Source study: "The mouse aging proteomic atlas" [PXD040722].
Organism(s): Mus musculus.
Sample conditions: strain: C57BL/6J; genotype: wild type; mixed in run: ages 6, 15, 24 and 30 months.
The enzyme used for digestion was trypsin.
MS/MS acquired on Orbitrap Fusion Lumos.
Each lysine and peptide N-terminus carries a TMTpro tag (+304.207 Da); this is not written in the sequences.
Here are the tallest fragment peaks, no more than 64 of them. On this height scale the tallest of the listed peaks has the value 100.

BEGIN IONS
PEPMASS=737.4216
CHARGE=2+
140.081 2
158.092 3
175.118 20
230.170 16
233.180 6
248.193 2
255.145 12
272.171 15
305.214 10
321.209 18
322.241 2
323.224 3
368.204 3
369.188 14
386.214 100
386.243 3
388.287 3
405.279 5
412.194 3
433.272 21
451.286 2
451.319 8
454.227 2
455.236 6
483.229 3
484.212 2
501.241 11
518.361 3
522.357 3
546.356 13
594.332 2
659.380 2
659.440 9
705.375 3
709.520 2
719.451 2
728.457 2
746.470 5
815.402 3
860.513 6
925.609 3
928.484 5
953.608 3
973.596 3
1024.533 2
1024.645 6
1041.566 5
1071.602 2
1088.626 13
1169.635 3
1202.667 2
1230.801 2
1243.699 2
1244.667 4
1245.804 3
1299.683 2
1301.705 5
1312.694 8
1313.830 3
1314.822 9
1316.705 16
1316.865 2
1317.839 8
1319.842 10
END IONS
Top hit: QIISNLN[Deamidated]NPR
Probability: 0.99
Other candidates: none close
Molecular formula: C57[13C]7H109N17[15N]2O20
Explained intensity: 62%
Protein match: Low-density lipoprotein receptor-related protein 2 (Lrp2, A2ARV4)
Species: Mus musculus
Measured neutral mass: 1472.829 Da
Order not fixed by the main ion series: none
Explained peaks:
386.214	y3
433.272	b1
175.118	y1
272.171	y2
369.188	y3-NH3
546.356	b2
1088.626	b7
255.145	y2-NH3
501.241	y4
305.214	whole tag
659.440	b3
860.513	b5
928.484	y8
405.279	a1
1041.566	y9
746.470	b4
973.596	b6
368.204	y3-H2O
518.361	a2
815.402	y7
483.229	y4-H2O
158.092	y1-NH3
1024.533	y9-NH3
1202.667	b8
484.212	y4-NH3
728.457	b4-H2O
1071.602	b7-NH3